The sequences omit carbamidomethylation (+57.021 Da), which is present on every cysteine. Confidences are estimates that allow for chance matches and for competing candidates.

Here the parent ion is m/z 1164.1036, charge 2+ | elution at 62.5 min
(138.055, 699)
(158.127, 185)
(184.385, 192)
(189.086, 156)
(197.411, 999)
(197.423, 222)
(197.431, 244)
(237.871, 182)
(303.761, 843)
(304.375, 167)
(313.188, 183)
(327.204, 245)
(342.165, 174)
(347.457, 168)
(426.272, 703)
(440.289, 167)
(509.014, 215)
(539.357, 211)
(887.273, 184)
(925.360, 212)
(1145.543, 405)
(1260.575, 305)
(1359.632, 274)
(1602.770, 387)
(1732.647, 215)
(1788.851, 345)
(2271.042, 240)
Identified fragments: 1145.54: y(11)+, 1260.58: y(12)+, 1359.63: y(13)+, 1602.77: y(15)+, 1788.85: y(16)+, 426.27: b(5)+, 539.36: b(6)+
Peptide candidates:
- AAVLALWDKVN[Deamidated]EEEVGGEALGR (prob. 90%)
Chemical formula: C102H163N27O35
Calculated mass: 2326.1805 Da
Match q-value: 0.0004

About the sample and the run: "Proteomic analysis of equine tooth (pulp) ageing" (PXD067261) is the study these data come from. The biological material was derived from Equus caballus. Sample conditions: material: dental pulp of cheek tooth; extract: guanidine hydrochloride extract. Proteins were proteolysed with trypsin. The data come from Q Exactive HF.